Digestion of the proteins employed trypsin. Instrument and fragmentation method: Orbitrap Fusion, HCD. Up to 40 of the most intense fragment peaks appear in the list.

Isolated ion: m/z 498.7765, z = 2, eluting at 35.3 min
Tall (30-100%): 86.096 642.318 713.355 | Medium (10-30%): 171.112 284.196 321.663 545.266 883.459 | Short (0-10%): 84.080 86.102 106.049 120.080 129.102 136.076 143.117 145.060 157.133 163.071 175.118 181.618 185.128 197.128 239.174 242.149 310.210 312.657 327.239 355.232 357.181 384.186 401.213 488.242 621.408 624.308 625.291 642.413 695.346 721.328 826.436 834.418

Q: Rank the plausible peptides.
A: IGIAPGSPER (prob. 0.99)

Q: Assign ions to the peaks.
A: [(86.096, "immonium L/I"), (143.117, "a2"), (145.060, "internal-GS"), (157.133, "internal-IA-CO"), (171.112, "b2"), (175.118, "y1"), (185.128, "internal-IA"), (242.149, "internal-GIA"), (284.196, "b3"), (312.657, "y6-H2O++"), (321.663, "y6++"), (327.239, "a4"), (355.232, "b4"), (357.181, "y7++"), (384.186, "y3-NH3"), (401.213, "y3"), (488.242, "y4"), (545.266, "y5"), (624.308, "y6-H2O"), (625.291, "y6-NH3"), (642.318, "y6"), (695.346, "y7-H2O"), (713.355, "y7"), (826.436, "y8"), (883.459, "y9")]